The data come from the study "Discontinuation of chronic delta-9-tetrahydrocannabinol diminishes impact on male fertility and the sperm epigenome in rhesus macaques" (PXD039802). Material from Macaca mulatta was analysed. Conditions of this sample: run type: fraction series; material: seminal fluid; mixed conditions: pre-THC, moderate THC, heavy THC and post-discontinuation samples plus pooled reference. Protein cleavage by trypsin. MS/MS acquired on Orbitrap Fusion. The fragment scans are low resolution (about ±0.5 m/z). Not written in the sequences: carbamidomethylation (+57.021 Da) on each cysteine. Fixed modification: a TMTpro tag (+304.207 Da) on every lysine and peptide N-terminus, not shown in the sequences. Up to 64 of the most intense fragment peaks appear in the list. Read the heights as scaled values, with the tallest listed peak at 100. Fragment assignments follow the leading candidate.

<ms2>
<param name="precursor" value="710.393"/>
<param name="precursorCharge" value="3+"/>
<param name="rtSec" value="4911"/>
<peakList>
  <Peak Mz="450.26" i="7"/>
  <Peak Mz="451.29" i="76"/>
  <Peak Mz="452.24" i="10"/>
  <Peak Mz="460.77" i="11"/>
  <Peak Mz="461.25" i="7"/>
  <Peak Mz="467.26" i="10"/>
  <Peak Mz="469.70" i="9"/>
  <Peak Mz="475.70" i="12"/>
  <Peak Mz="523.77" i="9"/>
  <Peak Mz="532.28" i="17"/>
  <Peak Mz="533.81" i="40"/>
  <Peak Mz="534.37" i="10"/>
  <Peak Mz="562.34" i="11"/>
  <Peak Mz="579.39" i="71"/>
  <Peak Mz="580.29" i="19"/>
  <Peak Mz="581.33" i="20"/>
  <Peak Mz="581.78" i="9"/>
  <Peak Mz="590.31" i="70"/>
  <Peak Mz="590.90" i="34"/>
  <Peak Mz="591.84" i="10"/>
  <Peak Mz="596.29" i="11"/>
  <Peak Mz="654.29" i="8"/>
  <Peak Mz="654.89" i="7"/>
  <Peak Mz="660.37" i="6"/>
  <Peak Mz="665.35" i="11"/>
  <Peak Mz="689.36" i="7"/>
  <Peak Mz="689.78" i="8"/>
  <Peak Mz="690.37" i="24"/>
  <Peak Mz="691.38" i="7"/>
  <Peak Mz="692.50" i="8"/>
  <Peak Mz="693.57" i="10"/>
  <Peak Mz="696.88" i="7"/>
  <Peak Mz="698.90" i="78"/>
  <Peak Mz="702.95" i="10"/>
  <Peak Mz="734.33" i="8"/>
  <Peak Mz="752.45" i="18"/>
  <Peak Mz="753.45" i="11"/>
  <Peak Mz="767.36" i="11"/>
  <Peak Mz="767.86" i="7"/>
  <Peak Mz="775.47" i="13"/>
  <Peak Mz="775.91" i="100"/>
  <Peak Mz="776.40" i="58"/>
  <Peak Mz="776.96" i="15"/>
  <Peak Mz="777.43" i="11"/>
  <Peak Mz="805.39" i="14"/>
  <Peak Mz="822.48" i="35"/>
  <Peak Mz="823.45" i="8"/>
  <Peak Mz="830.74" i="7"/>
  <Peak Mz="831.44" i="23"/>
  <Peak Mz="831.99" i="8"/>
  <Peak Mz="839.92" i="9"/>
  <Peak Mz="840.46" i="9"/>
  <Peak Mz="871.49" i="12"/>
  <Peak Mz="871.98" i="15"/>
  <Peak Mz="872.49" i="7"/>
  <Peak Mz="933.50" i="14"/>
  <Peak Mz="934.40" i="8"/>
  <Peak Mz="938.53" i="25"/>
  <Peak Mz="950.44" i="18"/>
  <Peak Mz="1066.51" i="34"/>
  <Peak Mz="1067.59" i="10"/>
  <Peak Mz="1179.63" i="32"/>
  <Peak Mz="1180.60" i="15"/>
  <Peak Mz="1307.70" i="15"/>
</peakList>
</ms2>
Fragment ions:
ion	m/z
y1	451.29
y2	579.39
y4	822.48
y5	950.44
y6^2	532.28
y7^2	596.29
y8^2	689.36
b3	665.35
b4	752.45
b5	938.53
b6	1066.51
b6^2	533.81
b7	1179.63
b7^2	590.31
b8	1307.70
b8^2	654.29
b10^2	775.91
b11^2	839.92
y2-NH3	562.34
y3-H2O	690.37
y4-NH3	805.39
y5-NH3	933.50
b4-H2O	734.33
b7-H2O^2	581.33
y1 13C	452.24
y2 13C	580.29
y4 13C	823.45
y5-NH3 13C	934.40
b6 13C	1067.59
b7 13C	1180.60
First choice: VNFSWQIQNEQK (confident)
Molecular formula: C84[13C]14H151N21[15N]4O27; Matched intensity: 61%; Bond coverage: 8 of 11; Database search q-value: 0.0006; Precursor neutral mass: 2128.157 Da; Order not shown by the fragments: V1-F3, N9-E10